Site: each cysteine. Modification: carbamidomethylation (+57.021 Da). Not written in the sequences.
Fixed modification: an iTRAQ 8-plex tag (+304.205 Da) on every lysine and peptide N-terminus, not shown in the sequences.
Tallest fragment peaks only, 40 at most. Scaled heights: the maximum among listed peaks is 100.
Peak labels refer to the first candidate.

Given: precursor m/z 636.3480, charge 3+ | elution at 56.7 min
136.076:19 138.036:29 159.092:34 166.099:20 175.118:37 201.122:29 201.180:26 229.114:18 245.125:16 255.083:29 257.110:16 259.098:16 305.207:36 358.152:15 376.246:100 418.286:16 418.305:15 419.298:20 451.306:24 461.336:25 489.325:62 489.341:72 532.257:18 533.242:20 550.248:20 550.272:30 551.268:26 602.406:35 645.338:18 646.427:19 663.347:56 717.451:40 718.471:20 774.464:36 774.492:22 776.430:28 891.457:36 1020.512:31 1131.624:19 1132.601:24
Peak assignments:
175.118,y1
550.248,y5
663.347,y6
776.430,y7
891.457,y8
1020.512,y9
376.246,b1
489.341,b2
602.406,b3
717.451,b4
774.464,b5
1131.624,b8
245.125,y2-NH3
532.257,y5-H2O
645.338,y6-H2O
461.336,a2
Sequence: ALIN[Deamidated]GLEDILNSSSR - 98%
Monoisotopic mass: 1906.0314 Da; Error: -4.8 ppm; Matched intensity: 50%; Backbone bonds with an ion: 11 of 14; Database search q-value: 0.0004; Neutral mass: 1906.022 Da

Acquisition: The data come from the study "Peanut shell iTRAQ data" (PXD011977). The sample originates from Arachis hypogaea. The sample: run type: fraction series; material: shell; extract: high-pH reversed-phase peptide fraction; itraq channels: mixed treatment conditions. Protease for the digest: trypsin. Instrument of acquisition: TripleTOF 5600.